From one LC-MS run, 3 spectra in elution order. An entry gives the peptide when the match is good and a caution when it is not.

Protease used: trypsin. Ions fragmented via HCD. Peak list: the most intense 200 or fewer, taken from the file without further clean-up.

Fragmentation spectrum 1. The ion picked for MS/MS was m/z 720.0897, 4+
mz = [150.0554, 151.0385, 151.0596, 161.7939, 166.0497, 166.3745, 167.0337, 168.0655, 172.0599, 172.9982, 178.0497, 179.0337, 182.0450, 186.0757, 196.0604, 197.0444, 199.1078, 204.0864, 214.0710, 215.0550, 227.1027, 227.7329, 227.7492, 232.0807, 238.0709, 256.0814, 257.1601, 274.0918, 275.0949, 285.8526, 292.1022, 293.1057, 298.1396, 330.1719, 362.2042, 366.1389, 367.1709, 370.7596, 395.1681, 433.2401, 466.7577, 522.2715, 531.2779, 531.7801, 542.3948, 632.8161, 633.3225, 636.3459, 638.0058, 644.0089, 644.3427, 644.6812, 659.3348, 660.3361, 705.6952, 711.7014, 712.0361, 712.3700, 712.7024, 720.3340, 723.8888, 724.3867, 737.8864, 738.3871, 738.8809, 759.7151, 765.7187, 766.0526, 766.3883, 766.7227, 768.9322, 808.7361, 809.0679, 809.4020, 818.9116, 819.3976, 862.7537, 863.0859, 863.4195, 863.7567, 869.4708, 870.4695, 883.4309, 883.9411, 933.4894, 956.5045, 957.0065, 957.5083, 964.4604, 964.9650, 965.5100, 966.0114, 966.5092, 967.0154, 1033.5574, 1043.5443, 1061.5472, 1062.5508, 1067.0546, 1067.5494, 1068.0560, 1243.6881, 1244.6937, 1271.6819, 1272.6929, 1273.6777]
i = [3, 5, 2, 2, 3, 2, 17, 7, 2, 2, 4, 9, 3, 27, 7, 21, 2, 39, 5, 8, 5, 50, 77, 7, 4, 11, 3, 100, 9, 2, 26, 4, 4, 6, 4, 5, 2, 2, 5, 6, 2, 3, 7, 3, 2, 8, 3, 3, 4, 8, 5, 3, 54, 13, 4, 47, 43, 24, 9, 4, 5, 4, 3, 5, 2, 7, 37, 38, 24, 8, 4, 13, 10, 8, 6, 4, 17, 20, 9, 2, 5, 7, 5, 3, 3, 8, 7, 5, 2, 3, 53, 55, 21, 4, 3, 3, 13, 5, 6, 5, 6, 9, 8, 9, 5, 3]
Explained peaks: no assignments
Call: no reliable match
Neutral mass: 2876.330 Da

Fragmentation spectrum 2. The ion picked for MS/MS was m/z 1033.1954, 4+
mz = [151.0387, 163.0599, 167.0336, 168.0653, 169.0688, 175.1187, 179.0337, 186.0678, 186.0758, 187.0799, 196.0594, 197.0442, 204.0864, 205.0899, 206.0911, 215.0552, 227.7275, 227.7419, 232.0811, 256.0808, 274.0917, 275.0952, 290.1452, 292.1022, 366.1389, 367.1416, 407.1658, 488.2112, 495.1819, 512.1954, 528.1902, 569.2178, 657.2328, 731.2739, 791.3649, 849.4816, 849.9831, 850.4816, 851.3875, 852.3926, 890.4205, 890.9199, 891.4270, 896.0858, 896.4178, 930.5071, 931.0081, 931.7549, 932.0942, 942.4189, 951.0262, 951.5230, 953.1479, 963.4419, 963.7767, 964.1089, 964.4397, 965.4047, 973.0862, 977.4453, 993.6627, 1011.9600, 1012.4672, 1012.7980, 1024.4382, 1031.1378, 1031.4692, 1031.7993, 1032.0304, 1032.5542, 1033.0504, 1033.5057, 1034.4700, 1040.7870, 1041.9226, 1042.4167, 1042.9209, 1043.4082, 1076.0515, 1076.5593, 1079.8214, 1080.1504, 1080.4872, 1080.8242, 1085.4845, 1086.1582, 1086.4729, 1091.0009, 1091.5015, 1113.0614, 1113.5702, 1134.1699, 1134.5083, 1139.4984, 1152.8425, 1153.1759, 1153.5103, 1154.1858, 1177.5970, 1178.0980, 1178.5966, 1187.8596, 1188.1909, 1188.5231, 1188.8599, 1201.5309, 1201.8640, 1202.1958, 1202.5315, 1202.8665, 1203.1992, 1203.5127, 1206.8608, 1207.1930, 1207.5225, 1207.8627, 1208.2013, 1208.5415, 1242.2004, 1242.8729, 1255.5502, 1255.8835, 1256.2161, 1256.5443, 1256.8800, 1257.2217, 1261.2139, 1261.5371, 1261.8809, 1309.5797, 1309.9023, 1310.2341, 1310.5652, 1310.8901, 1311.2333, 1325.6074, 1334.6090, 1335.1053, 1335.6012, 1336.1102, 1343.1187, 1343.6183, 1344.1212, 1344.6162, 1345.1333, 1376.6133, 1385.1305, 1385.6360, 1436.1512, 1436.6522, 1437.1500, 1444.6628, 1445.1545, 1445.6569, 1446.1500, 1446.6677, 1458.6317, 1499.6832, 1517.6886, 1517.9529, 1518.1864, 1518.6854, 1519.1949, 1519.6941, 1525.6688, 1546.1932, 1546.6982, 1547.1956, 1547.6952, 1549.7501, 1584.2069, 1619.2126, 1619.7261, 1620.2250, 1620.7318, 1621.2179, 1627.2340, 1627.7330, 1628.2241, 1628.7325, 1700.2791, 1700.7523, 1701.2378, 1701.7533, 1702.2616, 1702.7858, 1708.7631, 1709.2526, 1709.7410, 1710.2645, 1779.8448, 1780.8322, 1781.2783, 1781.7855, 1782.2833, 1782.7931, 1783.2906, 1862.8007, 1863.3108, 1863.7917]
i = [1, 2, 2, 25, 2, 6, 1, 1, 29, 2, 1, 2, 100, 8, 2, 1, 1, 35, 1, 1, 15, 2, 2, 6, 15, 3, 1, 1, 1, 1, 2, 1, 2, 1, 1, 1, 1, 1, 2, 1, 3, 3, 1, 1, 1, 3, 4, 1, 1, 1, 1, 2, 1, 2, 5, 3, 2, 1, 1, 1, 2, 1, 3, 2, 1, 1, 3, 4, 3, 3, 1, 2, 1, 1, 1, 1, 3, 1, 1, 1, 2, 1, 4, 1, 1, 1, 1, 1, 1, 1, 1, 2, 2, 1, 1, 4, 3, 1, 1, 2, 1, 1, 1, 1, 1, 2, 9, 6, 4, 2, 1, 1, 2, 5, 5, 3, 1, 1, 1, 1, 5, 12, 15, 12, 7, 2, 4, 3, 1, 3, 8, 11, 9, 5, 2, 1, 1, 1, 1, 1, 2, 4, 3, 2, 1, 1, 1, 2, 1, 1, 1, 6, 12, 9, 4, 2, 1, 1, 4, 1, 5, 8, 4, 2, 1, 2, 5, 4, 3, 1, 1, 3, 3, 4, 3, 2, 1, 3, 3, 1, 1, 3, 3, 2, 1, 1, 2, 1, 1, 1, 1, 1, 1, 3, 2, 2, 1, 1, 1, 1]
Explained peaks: 175.1187: y1 +R | 290.1452: y2 +D | 851.3875: y7 | 890.4205: y15^2 | 1011.9600: y18^2 +AGD | 1091.0009: y20^2 +GT | 1031.4692: b20-NH3^2 | 168.0653: HexNAc-2H2O oxonium | 186.0758: HexNAc-H2O oxonium | 204.0864: HexNAc oxonium | 366.1389: HexHexNAc oxonium | 512.1954: HexHexNAcFuc oxonium | 528.1902: Hex2HexNAc oxonium | 963.4419: Y1^3 | 1031.1378: Y2^3 | 1079.8214: Y2+Fuc^3 | 1343.1187: Y0^2 | 1444.6628: Y1^2 | 1517.6886: Y1+Fuc^2 | 1546.1932: Y2^2 | 1619.2126: Y2+Fuc^2 | 1627.2340: Y3^2 | 169.0688: HexNAc-2H2O oxonium isotope | 187.0799: HexNAc-H2O oxonium isotope | 205.0899: HexNAc oxonium isotope | 206.0911: HexNAc oxonium 2nd isotope | 367.1416: HexHexNAc oxonium isotope | 852.3926: y7 isotope | 890.9199: y15^2 isotope | 891.4270: y15^2 2nd isotope | 963.7767: Y1^3 isotope | 964.1089: Y1^3 2nd isotope | 964.4397: Y1^3 3rd isotope | 1012.4672: y18^2 isotope | 1080.1504: Y2+Fuc^3 isotope | 1080.4872: Y2+Fuc^3 2nd isotope | 1080.8242: Y2+Fuc^3 3rd isotope | 1091.5015: y20^2 isotope | 1343.6183: Y0^2 isotope | 1344.1212: Y0^2 2nd isotope | 1344.6162: Y0^2 3rd isotope | 1445.1545: Y1^2 isotope | 1445.6569: Y1^2 2nd isotope | 1446.1500: Y1^2 3rd isotope | 1518.1864: Y1+Fuc^2 isotope | 1518.6854: Y1+Fuc^2 2nd isotope | 1519.1949: Y1+Fuc^2 3rd isotope | 1546.6982: Y2^2 isotope | 1547.1956: Y2^2 2nd isotope | 1547.6952: Y2^2 3rd isotope | 1619.7261: Y2+Fuc^2 isotope | 1620.2250: Y2+Fuc^2 2nd isotope | 1620.7318: Y2+Fuc^2 3rd isotope | 1627.7330: Y3^2 isotope | 1628.2241: Y3^2 2nd isotope | 1628.7325: Y3^2 3rd isotope
Call: IGGYNGTAGDSLSYHQGRPFSTEDR, glycosylated (about 1445 Da of glycan, composition uncertain), 0.90
Neutral mass: 4128.752 Da

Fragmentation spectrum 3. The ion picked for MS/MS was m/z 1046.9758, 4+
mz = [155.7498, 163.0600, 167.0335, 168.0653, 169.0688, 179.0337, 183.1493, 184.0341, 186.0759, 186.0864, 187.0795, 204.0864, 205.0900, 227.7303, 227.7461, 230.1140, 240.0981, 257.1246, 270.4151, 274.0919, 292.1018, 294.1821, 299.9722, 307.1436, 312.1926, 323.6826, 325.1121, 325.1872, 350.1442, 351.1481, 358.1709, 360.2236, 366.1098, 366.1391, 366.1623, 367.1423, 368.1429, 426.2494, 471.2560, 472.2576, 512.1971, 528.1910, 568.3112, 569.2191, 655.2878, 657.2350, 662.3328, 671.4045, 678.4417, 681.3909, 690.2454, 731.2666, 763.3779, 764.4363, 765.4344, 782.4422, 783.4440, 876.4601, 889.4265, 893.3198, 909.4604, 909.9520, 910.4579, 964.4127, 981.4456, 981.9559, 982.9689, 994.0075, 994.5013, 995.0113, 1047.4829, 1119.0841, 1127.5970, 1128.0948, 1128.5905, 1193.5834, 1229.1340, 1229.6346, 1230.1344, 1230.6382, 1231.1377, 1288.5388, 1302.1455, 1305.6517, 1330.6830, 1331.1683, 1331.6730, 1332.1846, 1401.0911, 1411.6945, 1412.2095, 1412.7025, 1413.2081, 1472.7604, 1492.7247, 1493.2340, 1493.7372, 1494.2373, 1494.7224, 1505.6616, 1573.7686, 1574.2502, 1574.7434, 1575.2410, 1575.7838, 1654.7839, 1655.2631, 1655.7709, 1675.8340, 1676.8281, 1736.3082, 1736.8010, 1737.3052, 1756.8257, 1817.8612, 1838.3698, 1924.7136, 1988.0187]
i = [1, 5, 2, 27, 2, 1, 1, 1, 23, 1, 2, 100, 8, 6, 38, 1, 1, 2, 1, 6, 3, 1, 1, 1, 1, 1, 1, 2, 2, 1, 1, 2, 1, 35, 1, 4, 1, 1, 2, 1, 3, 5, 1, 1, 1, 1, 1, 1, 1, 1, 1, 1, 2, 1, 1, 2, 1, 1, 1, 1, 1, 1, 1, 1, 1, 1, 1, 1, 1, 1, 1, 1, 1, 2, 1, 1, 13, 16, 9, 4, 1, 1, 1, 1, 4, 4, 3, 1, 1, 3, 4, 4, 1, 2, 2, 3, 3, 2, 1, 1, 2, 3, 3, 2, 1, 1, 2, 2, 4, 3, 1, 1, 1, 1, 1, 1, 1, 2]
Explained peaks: 763.3779: y6 | 1472.7604: y13 | 471.2560: b4 | 681.3909: b6 +PL | 782.4422: b7 +T | 325.1872: b3-H2O | 764.4363: b7-H2O | 168.0653: HexNAc-2H2O oxonium | 186.0759: HexNAc-H2O oxonium | 204.0864: HexNAc oxonium | 366.1391: HexHexNAc oxonium | 512.1971: HexHexNAcFuc oxonium | 528.1910: Hex2HexNAc oxonium | 1127.5970: Y0^2 | 1229.1340: Y1^2 | 1330.6830: Y2^2 | 1411.6945: Y3^2 | 1492.7247: Y4^2 | 1573.7686: Y5^2 | 230.1140: int(TQ) | 257.1246: int(QQ) | 294.1821: int(PLT-H2O) | 312.1926: int(PLT) | 358.1709: int(TQQ) | 169.0688: HexNAc-2H2O oxonium isotope | 187.0795: HexNAc-H2O oxonium isotope | 205.0900: HexNAc oxonium isotope | 367.1423: HexHexNAc oxonium isotope | 368.1429: HexHexNAc oxonium 2nd isotope | 472.2576: b4 isotope | 765.4344: b7-H2O isotope | 783.4440: b7 isotope | 1128.0948: Y0^2 isotope | 1128.5905: Y0^2 2nd isotope | 1229.6346: Y1^2 isotope | 1230.1344: Y1^2 2nd isotope | 1230.6382: Y1^2 3rd isotope | 1493.2340: Y4^2 isotope | 1493.7372: Y4^2 2nd isotope | 1494.2373: Y4^2 3rd isotope
Call: ITQQPLTPASQVNLTC[Carbamidomethyl]QVQK carrying about 1931 Da of N-glycan of unsettled composition, 0.90
Neutral mass: 4183.874 Da